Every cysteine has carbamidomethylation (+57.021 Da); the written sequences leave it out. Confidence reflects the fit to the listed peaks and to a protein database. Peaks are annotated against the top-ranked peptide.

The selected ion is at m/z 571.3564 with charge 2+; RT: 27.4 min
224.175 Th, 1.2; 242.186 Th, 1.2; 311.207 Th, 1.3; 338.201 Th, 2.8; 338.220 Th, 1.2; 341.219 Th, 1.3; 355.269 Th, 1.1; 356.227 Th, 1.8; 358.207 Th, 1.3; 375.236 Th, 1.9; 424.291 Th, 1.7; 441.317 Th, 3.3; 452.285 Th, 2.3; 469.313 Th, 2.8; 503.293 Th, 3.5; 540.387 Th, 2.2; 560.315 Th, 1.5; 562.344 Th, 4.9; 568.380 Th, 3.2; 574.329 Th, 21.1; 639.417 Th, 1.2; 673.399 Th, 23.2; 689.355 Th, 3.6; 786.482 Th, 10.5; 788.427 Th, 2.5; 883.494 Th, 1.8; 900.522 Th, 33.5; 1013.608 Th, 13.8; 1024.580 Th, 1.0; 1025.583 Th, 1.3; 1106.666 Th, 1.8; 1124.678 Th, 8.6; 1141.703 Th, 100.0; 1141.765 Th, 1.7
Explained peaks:
375.236: y3
503.293: y4
574.329: y5
673.399: y6
786.482: y7
900.522: y8
1013.608: y9
242.186: b2
356.227: b3
469.313: b4
568.380: b5
639.417: b6
358.207: y3-NH3
883.494: y8-NH3
224.175: b2-H2O
338.220: b3-H2O
452.285: b4-NH3
311.207: b6-H2O²⁺
441.317: a4
540.387: a5
562.344: parent-H2O²⁺
1141.703: parent
341.219: internal LNL
Proposed peptide: KLNLVAQSIR, 0.99
Mods: none
Elemental formula: C50H92N16O14
Mass error: +0.3 ppm
Explained intensity: 90%
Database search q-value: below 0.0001
Organism: Caulobacter vibrioides
Order not fixed by the main ion series: S8-R10

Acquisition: Taxonomy: Caulobacter vibrioides NA1000. The sample: strain: NA1000; material: whole cells. The enzyme used for digestion was trypsin. The mass spectrometer used for acquisition was timsTOF Pro.